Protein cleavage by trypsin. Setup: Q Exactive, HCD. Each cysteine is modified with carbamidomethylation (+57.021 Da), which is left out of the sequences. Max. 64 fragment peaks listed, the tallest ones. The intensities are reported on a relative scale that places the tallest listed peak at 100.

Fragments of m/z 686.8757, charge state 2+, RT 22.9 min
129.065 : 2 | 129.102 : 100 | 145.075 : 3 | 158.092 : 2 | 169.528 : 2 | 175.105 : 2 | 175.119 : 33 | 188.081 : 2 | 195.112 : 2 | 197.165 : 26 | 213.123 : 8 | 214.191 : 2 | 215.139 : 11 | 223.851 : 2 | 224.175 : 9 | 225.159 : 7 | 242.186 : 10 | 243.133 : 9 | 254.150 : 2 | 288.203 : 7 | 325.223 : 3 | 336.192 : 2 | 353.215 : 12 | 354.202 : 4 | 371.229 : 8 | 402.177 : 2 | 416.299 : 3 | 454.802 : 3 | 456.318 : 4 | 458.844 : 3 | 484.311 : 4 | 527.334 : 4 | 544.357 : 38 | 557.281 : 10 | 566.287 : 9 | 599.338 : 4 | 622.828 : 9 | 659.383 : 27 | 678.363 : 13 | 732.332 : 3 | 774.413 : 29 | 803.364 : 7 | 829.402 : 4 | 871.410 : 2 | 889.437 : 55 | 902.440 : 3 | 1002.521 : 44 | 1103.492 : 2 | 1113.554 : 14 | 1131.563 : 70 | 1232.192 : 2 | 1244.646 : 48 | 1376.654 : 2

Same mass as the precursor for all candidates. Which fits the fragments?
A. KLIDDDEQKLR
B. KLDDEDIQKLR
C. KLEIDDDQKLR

The peptide is KLEIDDDQKLR (C). Per candidate, the matched b and y ions number 10 for A, 10 for B and 17 for C.

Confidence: 0.99
Ions assigned:
ion	m/z
y1-NH3	158.09
y1	175.12
a2	214.19
internal LE-CO	215.14
b2-H2O	224.18
b2-NH3	225.16
b2	242.19
internal LE	243.13
y2	288.20
b3-H2O	353.22
b3-NH3	354.20
b3	371.23
y3	416.30
a4	456.32
b4	484.31
y4-NH3	527.33
y4	544.36
y9-H2O++	557.28
y9++	566.29
b5	599.34
y10++	622.83
y5	659.38
p-NH3++	678.36
y6	774.41
b7	829.40
y7	889.44
y8	1002.52
y9-H2O	1113.55
y9	1131.56
y10	1244.65